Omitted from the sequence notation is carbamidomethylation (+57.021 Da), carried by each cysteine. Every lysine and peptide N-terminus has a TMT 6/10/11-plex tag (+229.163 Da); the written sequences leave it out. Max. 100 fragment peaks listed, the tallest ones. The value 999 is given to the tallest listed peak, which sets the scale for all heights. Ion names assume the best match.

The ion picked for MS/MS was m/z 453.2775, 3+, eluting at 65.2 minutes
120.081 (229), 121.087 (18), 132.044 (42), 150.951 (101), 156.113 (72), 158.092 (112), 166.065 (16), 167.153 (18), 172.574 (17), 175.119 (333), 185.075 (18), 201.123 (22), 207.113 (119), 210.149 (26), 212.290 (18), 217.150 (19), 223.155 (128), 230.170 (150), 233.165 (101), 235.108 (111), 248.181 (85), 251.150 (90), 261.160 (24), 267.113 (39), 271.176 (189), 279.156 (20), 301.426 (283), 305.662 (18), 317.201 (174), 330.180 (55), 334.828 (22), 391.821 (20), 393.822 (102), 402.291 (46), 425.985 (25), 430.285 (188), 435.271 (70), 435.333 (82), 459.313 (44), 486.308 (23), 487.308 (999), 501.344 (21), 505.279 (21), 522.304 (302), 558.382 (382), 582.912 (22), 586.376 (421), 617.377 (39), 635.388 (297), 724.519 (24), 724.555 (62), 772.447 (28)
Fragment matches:
immonium F: 120.081
y1-NH3: 158.092
y1: 175.119
internal-LS: 201.123
internal-SF-CO: 207.113
internal-HL-CO: 223.155
intact tag: 230.170
internal-FI-CO: 233.165
internal-SF: 235.108
internal-HL: 251.150
internal-FI: 261.160
y2-NH3: 271.176
b1: 317.201
a2: 402.291
b2: 430.285
y3: 435.271
a3: 459.313
b3: 487.308
y4-NH3: 505.279
y4: 522.304
a4: 558.382
b4: 586.376
y5-H2O: 617.377
y5: 635.388
y6: 772.447
Suggested sequence: SLGVHLSFIR 0.99
Elemental formula: C60[13C]4H105N16[15N]O15
Calculated mass: 1356.8081 Da
Precursor neutral mass: 1356.811 Da
Order not fixed by the main ion series: F8-I9

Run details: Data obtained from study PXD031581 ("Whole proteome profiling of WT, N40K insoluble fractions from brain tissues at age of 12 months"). Origin (species): Mus musculus. Conditions of this sample: run type: fraction series; material: hippocampus; time: 12 months of age; extract: RIPA-insoluble fraction (8 M urea, 2% SDS); tmt mix: wild type and N40K transgenic; fraction: 32. Digestion protease: trypsin. The measurements used Q Exactive HF as the mass spectrometer and HCD for fragmentation.